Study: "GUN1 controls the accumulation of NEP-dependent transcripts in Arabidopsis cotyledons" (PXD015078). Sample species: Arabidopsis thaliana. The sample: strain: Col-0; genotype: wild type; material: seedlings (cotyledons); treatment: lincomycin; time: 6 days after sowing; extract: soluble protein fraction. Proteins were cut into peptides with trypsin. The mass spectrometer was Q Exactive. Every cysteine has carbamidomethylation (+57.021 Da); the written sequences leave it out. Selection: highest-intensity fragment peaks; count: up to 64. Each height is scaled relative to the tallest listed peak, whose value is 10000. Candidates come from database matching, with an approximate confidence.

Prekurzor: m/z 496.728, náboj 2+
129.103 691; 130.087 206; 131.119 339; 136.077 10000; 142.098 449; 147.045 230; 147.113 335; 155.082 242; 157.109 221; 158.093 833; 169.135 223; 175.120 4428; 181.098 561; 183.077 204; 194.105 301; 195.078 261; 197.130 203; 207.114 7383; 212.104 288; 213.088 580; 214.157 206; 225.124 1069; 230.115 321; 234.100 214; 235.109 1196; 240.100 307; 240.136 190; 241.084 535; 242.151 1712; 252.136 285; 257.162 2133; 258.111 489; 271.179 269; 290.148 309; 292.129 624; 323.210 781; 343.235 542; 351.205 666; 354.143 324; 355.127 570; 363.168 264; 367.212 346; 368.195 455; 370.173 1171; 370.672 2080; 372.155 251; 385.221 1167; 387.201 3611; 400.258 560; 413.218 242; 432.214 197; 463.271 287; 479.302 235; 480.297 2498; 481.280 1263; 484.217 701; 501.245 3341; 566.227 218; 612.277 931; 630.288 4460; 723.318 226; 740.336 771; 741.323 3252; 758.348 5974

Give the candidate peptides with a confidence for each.
AYQENPDR
P(correct): 0.99

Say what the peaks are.
| m/z | ion |
|---|---|
| 175.12 | y(1) |
| 290.15 | y(2) |
| 387.20 | y(3) |
| 501.25 | y(4) |
| 630.29 | y(5) |
| 758.35 | y(6) |
| 235.11 | b(2) |
| 363.17 | b(3) |
| 157.11 | y(1)-H2O |
| 158.09 | y(1)-NH3 |
| 370.17 | y(3)-NH3 |
| 484.22 | y(4)-NH3 |
| 612.28 | y(5)-H2O |
| 740.34 | y(6)-H2O |
| 741.32 | y(6)-NH3 |
| 370.67 | y(6)-H2O 2+ |
| 207.11 | a(2) |
| 212.10 | int(NP) |
| 213.09 | int(PD) |
| 230.12 | int(QE-CO) |
| 240.10 | int(QE-H2O) |
| 258.11 | int(QE) |
| 292.13 | int(YQ) |
| 354.14 | int(QEN-H2O) |
| 372.16 | int(QEN) |
| 136.08 | immonium Y |

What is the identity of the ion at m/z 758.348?
The peak at m/z 758.348 is assigned to y(6), which represents the last 6 residues (QENPDR), charge 1+.

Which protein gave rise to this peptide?
Cytosolic sulfotransferase 16 (SOT16, Q9C9D0), residues 218 to 225; it is shared, with other genes numbering 6.

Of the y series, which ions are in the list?
y1, y2, y3, y4, y5 and y6.